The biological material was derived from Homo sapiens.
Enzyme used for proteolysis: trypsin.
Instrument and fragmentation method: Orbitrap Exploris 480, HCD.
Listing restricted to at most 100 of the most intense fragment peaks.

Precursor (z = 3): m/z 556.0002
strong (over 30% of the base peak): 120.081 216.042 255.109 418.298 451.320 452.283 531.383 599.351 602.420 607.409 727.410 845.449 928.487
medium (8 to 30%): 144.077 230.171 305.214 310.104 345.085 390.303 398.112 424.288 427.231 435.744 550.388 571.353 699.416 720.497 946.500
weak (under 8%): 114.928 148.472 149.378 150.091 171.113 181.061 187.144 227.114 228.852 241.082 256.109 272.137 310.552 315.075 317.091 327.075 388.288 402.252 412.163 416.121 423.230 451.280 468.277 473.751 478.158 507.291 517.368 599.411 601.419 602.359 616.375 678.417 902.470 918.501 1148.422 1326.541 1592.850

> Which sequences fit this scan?
[TMTpro]-LLAY[Phospho]TLGVK[TMTpro] [99%]

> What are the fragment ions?
451.320 (y1) | 550.388 (y2) | 607.409 (y3) | 720.497 (y4) | 418.298 (b1) | 531.383 (b2) | 602.420 (b3) | 845.449 (b4) | 946.500 (b5) | 928.487 (b5-H2O) | 390.303 (a1) | 918.501 (a5) | 171.113 (int LG) | 315.075 (int AY[Phospho]) | 317.091 (int Y[Phospho]T-CO) | 327.075 (int Y[Phospho]T-H2O) | 345.085 (int Y[Phospho]T) | 398.112 (int AY[Phospho]T-H2O) | 416.121 (int AY[Phospho]T) | 216.042 (immonium Y(ph)) | 305.214 (cleaved tag)

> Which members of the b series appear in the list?
b1, b2, b3, b4 and b5.

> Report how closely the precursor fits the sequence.
Against the calculated m/z of 555.9994, the error is +1.5 ppm.

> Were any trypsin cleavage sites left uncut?
Zero missed sites.

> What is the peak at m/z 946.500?
Peak at m/z 946.500, assigned b5: the first 5 residues (LLAYT), charge 1+.